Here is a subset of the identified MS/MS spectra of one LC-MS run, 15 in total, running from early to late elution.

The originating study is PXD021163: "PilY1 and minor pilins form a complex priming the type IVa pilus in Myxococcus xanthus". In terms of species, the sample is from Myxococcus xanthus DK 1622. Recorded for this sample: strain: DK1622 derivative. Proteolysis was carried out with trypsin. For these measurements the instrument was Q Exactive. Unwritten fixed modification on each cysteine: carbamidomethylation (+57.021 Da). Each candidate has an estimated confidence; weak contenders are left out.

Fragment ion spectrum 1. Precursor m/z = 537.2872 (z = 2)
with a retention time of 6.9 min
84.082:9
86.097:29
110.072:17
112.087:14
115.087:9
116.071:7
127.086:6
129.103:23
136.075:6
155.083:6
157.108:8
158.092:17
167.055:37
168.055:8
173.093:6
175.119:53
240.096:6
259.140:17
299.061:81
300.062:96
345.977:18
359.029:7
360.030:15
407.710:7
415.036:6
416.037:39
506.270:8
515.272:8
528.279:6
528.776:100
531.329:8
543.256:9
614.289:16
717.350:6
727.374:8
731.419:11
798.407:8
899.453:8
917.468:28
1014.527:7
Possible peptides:
1) RGEAEAIATR | firm
Modified residues: none
Protein match: Inner membrane protein YqiK (MXAN_3571, Q1D6G2)
Species: Myxococcus xanthus
Marked peaks:
* 86.097 = L/I immonium
* 112.087 = R-NH3 immonium
* 155.083 = int AT-H2O
* 157.108 = y1-H2O
* 158.092 = y1-NH3
* 173.093 = int AT
* 175.119 = y1
* 259.140 = y2-NH3
* 528.279 = prec-H2O++
* 528.776 = prec-NH3++
* 531.329 = y5
* 543.256 = b5
* 614.289 = b6
* 727.374 = b7
* 731.419 = y7
* 798.407 = b8
* 899.453 = b9
* 917.468 = y9

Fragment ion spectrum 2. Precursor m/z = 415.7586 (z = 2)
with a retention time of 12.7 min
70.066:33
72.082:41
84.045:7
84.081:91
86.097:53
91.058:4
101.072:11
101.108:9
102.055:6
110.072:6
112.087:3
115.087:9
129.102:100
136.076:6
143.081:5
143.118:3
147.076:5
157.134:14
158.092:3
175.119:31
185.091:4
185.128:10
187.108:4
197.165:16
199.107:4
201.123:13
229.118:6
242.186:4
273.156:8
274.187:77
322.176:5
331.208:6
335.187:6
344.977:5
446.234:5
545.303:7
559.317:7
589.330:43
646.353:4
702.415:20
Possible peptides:
1) KITVDVR | firm
Modified residues: none
Marked peaks:
* 72.082 = V immonium
* 84.081 = K-NH3 immonium
* 86.097 = L/I immonium
* 101.108 = a1
* 112.087 = R-NH3 immonium
* 158.092 = y1-NH3
* 175.119 = y1
* 201.123 = int TV
* 242.186 = b2
* 274.187 = y2
* 589.330 = y5
* 702.415 = y6

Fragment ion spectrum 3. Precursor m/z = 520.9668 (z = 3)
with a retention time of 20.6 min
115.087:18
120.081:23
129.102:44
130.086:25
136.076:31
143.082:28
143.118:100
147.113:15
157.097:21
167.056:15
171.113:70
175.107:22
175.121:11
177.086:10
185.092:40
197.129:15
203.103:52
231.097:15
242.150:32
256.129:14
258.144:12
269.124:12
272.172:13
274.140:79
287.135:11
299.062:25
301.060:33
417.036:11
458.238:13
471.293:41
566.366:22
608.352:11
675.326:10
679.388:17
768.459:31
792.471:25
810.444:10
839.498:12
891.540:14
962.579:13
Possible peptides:
1) AVAAAGGTAVLAHPVQK | firm
Modified residues: none
Protein match: PHP domain protein (MXAN_4715, Q1D396)
Species: Myxococcus xanthus
Marked peaks:
* 129.102 = y1-H2O
* 130.086 = y1-NH3
* 143.118 = a2
* 147.113 = y1
* 171.113 = b2
* 242.150 = b3
* 258.144 = y2-NH3
* 287.135 = int AGGT
* 471.293 = y4
* 608.352 = y5
* 679.388 = y6
* 792.471 = y7
* 891.540 = y8
* 962.579 = y9

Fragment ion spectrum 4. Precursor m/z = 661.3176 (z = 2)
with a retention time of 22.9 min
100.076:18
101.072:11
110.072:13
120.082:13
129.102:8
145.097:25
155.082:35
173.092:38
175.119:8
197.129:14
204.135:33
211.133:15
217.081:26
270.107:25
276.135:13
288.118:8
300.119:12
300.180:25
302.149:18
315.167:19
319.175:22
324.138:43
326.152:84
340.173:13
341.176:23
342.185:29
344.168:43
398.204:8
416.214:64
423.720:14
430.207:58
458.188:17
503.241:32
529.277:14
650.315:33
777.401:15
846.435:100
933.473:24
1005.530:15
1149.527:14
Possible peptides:
1) ATDTSPVFSPDGK | firm
Modified residues: none
Protein match: Peptidase, S9C (Acylaminoacyl-peptidase) subfamily (MXAN_6601, Q1CY03)
Species: Myxococcus xanthus
Marked peaks:
* 120.082 = F immonium
* 129.102 = y1-H2O
* 145.097 = a2
* 155.082 = b2-H2O
* 173.092 = b2
* 197.129 = int PV
* 204.135 = y2
* 217.081 = int TD
* 270.107 = b3-H2O
* 288.118 = b3
* 300.119 = int SPD
* 398.204 = y4-H2O
* 416.214 = y4
* 423.720 = y8++
* 458.188 = b5-H2O
* 503.241 = y5
* 650.315 = y6
* 846.435 = y8
* 933.473 = y9
* 1149.527 = y11

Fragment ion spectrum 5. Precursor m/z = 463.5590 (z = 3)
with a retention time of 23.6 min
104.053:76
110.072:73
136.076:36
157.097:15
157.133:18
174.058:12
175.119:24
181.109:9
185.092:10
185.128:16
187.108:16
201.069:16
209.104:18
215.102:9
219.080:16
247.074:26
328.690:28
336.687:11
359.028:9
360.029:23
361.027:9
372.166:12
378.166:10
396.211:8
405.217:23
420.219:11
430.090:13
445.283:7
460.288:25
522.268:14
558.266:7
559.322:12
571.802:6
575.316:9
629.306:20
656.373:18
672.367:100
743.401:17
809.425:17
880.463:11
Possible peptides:
1) MDVYAHPDATLR | firm
Modified residues: none
Protein match: Serine protease (MXAN_6352, Q1CYP7)
Species: Myxococcus xanthus
Marked peaks:
* 104.053 = M immonium
* 110.072 = H immonium
* 136.076 = Y immonium
* 175.119 = y1
* 181.109 = int AH-CO
* 187.108 = int DV-CO
* 209.104 = int AH
* 215.102 = int DV
* 219.080 = a2
* 247.074 = b2
* 336.687 = y6++
* 372.166 = int YAH
* 378.166 = int DVY
* 396.211 = y7-H2O++
* 405.217 = y7++
* 460.288 = y4
* 522.268 = y9++
* 571.802 = y10++
* 575.316 = y5
* 672.367 = y6
* 809.425 = y7
* 880.463 = y8

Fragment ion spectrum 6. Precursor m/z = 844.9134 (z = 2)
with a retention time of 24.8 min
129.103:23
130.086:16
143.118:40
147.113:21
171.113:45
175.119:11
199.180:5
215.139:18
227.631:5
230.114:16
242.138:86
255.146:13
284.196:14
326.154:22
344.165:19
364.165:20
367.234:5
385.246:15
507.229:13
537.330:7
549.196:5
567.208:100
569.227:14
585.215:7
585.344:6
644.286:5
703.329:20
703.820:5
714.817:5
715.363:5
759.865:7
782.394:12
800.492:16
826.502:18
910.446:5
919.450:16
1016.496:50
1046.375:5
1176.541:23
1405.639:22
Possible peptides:
1) AVITQCPHCFNTIK | firm
Modified residues: only the fixed ones
Protein match: Iron-sulfur cluster binding protein (MXAN_0286, Q1DFK7)
Species: Myxococcus xanthus
Marked peaks:
* 129.103 = y1-H2O
* 130.086 = y1-NH3
* 143.118 = a2
* 147.113 = y1
* 171.113 = b2
* 215.139 = int IT
* 230.114 = int TQ
* 284.196 = b3
* 367.234 = b4-H2O
* 385.246 = b4
* 644.286 = y10-NH3++
* 703.329 = y11++
* 759.865 = y12++
* 782.394 = y6
* 919.450 = y7
* 1016.496 = y8
* 1176.541 = y9
* 1405.639 = y11

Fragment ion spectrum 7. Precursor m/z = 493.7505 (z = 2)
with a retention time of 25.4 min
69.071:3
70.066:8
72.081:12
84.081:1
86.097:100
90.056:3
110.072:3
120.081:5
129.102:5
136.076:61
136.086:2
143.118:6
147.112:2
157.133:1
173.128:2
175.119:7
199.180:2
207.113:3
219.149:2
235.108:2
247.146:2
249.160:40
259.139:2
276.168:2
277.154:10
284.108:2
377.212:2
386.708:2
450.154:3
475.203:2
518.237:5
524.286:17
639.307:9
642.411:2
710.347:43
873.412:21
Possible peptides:
1) IYADFTTR | firm
Modified residues: none
Marked peaks:
* 86.097 = L/I immonium
* 120.081 = F immonium
* 136.076 = Y immonium
* 175.119 = y1
* 207.113 = int YA-CO
* 235.108 = int YA
* 249.160 = a2
* 259.139 = b2-H2O
* 276.168 = y2
* 277.154 = b2
* 377.212 = y3
* 524.286 = y4
* 639.307 = y5
* 710.347 = y6
* 873.412 = y7

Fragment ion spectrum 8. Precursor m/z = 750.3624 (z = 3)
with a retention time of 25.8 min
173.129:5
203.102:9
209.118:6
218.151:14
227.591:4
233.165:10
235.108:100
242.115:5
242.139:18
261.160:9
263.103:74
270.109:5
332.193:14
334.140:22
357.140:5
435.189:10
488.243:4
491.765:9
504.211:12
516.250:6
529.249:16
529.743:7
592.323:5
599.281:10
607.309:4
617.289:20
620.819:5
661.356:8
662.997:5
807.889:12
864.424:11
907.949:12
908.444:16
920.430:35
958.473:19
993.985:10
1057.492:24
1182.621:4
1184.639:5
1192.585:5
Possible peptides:
1) DFATSIDKNTVHGSDSLENAK | firm
Modified residues: none
Protein match: Nucleoside diphosphate kinase (ndk, Q1D6I7)
Species: Myxococcus xanthus
Marked peaks:
* 218.151 = y2
* 235.108 = a2
* 263.103 = b2
* 332.193 = y3
* 334.140 = b3
* 435.189 = b4
* 504.211 = b5-H2O
* 529.249 = y10++
* 617.289 = b6-H2O
* 661.356 = y6
* 662.997 = y19+++
* 807.889 = y15++
* 864.424 = y16++
* 907.949 = y17++
* 908.444 = y17++ iso1
* 920.430 = y9
* 958.473 = y18++
* 993.985 = y19++
* 1057.492 = y10
* 1192.585 = b11

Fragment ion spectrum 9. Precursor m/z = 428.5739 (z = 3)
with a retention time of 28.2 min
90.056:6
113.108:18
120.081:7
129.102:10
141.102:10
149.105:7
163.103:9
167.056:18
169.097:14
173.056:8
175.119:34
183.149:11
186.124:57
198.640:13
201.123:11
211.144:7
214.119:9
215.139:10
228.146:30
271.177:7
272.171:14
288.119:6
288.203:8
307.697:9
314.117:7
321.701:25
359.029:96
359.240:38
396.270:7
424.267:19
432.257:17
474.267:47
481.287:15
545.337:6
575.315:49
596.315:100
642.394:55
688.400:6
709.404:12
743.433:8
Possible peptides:
1) RAPVGDLTDAIR | firm
Modified residues: none
Protein match: TonB-dependent receptor (MXAN_6911, Q1CX48)
Species: Myxococcus xanthus
Marked peaks:
* 141.102 = int AP-CO
* 163.103 = b3++
* 169.097 = int AP
* 173.056 = int GD
* 175.119 = y1
* 215.139 = int LT
* 228.146 = b2
* 271.177 = y2-NH3
* 288.119 = int TDA
* 288.203 = y2
* 359.240 = y3
* 396.270 = a4
* 424.267 = b4
* 474.267 = y4
* 481.287 = b5
* 575.315 = y5
* 596.315 = b6
* 688.400 = y6
* 709.404 = b7

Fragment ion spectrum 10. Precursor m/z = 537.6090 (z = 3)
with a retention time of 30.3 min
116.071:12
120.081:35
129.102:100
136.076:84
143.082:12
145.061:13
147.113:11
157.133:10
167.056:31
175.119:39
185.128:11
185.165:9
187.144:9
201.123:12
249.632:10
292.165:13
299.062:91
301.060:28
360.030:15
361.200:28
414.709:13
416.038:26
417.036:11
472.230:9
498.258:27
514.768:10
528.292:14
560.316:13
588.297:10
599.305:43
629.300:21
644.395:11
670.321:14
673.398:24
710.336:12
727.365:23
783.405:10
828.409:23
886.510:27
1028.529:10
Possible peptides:
1) GSYKFSLTQTHWR | firm
Modified residues: none
Protein match: Molybdopterin oxidoreductase, iron-sulfur binding subunit (MXAN_6079, Q1CZF9)
Species: Myxococcus xanthus
Marked peaks:
* 120.081 = F immonium
* 136.076 = Y immonium
* 145.061 = b2
* 175.119 = y1
* 201.123 = int SL
* 249.632 = y3++
* 292.165 = int YK
* 361.200 = y2
* 414.709 = y6++
* 498.258 = y3
* 514.768 = y8++
* 588.297 = y9++
* 599.305 = y4
* 670.321 = b6
* 710.336 = y5-NH3
* 727.365 = y5
* 783.405 = b7
* 828.409 = y6
* 1028.529 = y8

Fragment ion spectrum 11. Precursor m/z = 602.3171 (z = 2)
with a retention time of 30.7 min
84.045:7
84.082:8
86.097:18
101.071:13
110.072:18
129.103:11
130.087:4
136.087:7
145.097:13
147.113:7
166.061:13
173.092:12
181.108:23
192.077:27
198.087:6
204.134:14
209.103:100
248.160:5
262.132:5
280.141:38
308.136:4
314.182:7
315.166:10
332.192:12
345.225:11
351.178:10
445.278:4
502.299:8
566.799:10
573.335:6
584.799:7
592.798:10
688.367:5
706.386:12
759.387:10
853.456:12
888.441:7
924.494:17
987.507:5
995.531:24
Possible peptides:
1) AHAAFGFGLQGK | firm
Modified residues: none
Protein match: Outer membrane protein beta-barrel domain-containing protein (MXAN_7340, Q1CVX0)
Species: Myxococcus xanthus
Marked peaks:
* 84.045 = Q-NH3 immonium
* 84.082 = K-NH3 immonium
* 86.097 = L/I immonium
* 101.071 = Q immonium
* 110.072 = H immonium
* 129.103 = y1-H2O
* 130.087 = y1-NH3
* 147.113 = y1
* 181.108 = a2
* 204.134 = y2
* 209.103 = b2
* 262.132 = b3-H2O
* 280.141 = b3
* 314.182 = y3-H2O
* 315.166 = y3-NH3
* 332.192 = y3
* 351.178 = b4
* 445.278 = y4
* 502.299 = y5
* 566.799 = y11++
* 706.386 = y7
* 853.456 = y8
* 924.494 = y9
* 995.531 = y10

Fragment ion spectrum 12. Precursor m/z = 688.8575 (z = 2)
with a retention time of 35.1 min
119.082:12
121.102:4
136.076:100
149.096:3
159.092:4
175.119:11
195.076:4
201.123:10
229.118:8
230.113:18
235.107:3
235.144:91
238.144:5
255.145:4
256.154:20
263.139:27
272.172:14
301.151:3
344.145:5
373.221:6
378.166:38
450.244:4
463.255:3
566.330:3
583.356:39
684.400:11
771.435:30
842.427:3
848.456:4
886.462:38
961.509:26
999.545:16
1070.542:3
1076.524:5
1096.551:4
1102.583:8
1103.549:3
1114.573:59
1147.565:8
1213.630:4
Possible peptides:
1) YVDLDSTPITPR | firm
Modified residues: none
Protein match: TonB-dependent receptor (MXAN_0518, Q1DEY6)
Species: Myxococcus xanthus
Marked peaks:
* 136.076 = Y immonium
* 175.119 = y1
* 201.123 = int DL-CO
* 229.118 = int DL
* 235.144 = a2
* 255.145 = y2-NH3
* 263.139 = b2
* 272.172 = y2
* 344.145 = int DLD
* 373.221 = y3
* 378.166 = b3
* 566.330 = y5-NH3
* 583.356 = y5
* 684.400 = y6
* 771.435 = y7
* 886.462 = y8
* 999.545 = y9
* 1114.573 = y10

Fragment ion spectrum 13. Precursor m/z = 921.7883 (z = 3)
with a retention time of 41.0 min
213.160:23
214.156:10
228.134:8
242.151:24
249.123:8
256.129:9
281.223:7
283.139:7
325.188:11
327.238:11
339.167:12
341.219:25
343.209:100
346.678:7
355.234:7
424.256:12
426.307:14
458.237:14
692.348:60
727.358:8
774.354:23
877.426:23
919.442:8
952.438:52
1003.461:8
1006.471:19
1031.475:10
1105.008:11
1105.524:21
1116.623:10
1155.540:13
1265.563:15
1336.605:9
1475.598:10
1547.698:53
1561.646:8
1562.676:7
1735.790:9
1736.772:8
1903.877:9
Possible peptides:
1) VLAGLTFGTPASTPNACVEGQPHDPAR | firm
Modified residues: only the fixed ones
Protein match: OmpA domain protein (MXAN_5042, Q1D2C6)
Species: Myxococcus xanthus
Marked peaks:
* 213.160 = b2
* 242.151 = int LAG
* 249.123 = int TF
* 256.129 = int GTP
* 283.139 = int PNA
* 341.219 = b4
* 343.209 = y3
* 346.678 = y6++
* 355.234 = int LAGL
* 458.237 = y4
* 692.348 = y6
* 774.354 = y14++
* 877.426 = y8
* 952.438 = y18++
* 1006.471 = y9
* 1031.475 = y20++
* 1105.008 = y21++
* 1155.540 = y22++
* 1265.563 = y11
* 1336.605 = y12
* 1547.698 = y14
* 1735.790 = y16
* 1903.877 = y18

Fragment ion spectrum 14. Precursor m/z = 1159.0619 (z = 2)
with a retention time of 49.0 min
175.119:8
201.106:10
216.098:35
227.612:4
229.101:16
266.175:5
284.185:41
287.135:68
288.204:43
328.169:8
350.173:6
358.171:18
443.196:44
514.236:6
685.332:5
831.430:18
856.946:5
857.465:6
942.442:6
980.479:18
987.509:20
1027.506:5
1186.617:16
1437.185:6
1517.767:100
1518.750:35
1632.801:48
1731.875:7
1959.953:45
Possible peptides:
1) SQAAPMVDPSFAQGVGSGGIGDLR | good
Modified residues: none
Protein match: OmpA domain protein (MXAN_5598, Q1D0T6)
Species: Myxococcus xanthus
Marked peaks:
* 175.119 = y1
* 201.106 = int PM-CO
* 216.098 = b2
* 229.101 = int PM
* 287.135 = b3
* 288.204 = y2
* 328.169 = int PMV
* 358.171 = b4
* 443.196 = int PMVD
* 685.332 = b7
* 831.430 = y9
* 980.479 = y20++
* 987.509 = y11
* 1186.617 = y13
* 1517.767 = y16
* 1632.801 = y17
* 1731.875 = y18
* 1959.953 = y20

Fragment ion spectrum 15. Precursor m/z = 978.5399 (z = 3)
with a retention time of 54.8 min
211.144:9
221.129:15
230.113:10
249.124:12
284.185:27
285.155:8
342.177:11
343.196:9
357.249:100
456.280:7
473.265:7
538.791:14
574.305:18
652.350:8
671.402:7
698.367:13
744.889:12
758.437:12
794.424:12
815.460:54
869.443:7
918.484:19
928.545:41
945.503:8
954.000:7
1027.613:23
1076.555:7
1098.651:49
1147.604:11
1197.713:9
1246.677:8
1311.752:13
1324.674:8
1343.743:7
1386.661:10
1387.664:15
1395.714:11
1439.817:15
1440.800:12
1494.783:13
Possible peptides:
1) FTPAPIRPGNAAMAVGANVAVIGSGSGIPLK | good
Modified residues: none
Protein match: Serine protease (MXAN_6352, Q1CYP7)
Species: Myxococcus xanthus
Marked peaks:
* 211.144 = int PI
* 221.129 = a2
* 249.124 = b2
* 285.155 = int ANV
* 342.177 = int VGAN
* 357.249 = y3
* 671.402 = y7
* 698.367 = b14++
* 758.437 = y8
* 815.460 = y9
* 918.484 = b19++
* 928.545 = y10
* 954.000 = b20++
* 1027.613 = y11
* 1098.651 = y12
* 1197.713 = y13
* 1311.752 = y14
* 1324.674 = b13
* 1395.714 = b14
* 1439.817 = y16
* 1494.783 = b15